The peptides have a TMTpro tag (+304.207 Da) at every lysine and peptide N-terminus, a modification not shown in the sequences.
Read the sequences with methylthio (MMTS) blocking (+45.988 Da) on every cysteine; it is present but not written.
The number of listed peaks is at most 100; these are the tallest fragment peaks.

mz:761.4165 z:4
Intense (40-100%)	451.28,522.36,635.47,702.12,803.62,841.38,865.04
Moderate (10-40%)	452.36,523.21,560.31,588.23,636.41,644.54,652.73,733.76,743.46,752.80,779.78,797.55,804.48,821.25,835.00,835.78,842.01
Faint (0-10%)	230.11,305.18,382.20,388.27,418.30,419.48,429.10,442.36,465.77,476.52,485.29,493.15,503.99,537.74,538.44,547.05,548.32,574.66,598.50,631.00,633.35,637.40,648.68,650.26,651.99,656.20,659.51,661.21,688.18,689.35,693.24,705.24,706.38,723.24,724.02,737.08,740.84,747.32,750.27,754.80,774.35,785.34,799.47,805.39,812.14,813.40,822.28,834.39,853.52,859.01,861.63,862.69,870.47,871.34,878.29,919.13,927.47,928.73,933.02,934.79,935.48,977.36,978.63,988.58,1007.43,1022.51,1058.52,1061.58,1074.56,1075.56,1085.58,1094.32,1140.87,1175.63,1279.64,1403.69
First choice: TCTTVAFTQVNSEDKGALAK
Estimated confidence: 0.99
Modified residues: only the fixed ones
Elemental formula: C113[13C]21H223N27[15N]6O41S2
Calculated monoisotopic mass: 3041.6347 Da
Error: +0.7 ppm
Share of listed intensity explained: 33%
Observed mass: 3041.637 Da
Order taken from the database: T1-V5, N11-A17
Assignments: y1 = 451.28 | y1 isotope = 452.36 | y2 = 522.36 | y2 isotope = 523.21 | b7 2+ = 537.74 | y3 = 635.47 | y3 isotope = 636.41 | b3 or y7 2+ = 656.20 | b10 2+ = 702.12 | b11-H2O 2+ or b11-NH3 2+ = 750.27 | y10 2+ = 821.25 | y11-H2O 2+ = 861.63 | y11 2+ = 870.47 | b6 = 927.47 | y12 2+ = 934.79 | b7 = 1074.56 | y15 2+ = 1094.32 | b8 = 1175.63

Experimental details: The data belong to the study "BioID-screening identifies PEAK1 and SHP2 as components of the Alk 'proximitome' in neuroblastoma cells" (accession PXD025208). The material is from Homo sapiens. Conditions of this sample: strain: neuroblastoma cell line expressing inducible ALK-BirA*; material: cells; extract: streptavidin pull-down of biotinylated proteins. Protease used: trypsin. Instrument: Orbitrap Fusion Lumos (fragmentation by CID). MS2 resolution: low (0.5 m/z tolerance).